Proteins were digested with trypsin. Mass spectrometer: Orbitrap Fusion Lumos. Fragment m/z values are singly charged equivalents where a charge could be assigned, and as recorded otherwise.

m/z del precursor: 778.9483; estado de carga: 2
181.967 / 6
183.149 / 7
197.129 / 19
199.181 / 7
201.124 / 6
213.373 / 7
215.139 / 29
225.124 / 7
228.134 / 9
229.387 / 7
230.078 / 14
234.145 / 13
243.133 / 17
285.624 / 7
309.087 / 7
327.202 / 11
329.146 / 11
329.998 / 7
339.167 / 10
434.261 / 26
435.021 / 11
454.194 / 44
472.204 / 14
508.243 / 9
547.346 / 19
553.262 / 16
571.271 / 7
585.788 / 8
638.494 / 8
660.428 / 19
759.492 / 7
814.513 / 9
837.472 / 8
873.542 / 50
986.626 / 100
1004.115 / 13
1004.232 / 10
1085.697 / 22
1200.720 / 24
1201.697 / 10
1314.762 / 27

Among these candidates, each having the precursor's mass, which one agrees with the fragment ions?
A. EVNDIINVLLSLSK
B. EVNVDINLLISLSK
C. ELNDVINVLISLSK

C, sequence ELNDVINVLISLSK. b and y ions that find a matching peak: 8 for A, 4 for B and 13 for C.

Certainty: 99%
Peaks accounted for: 201.12: int(IS), 215.14: a2, 225.12: b2-H2O, 228.13: int(LN), 230.08: int(ND), 234.15: y2, 243.13: b2, 327.20: int(VIN), 329.15: int(NDV), 339.17: b3-H2O, 434.26: y4, 454.19: b4-H2O, 472.20: b4, 547.35: y5, 553.26: b5-H2O, 571.27: b5, 660.43: y6, 759.49: y7, 873.54: y8, 986.63: y9, 1085.70: y10, 1200.72: y11, 1314.76: y12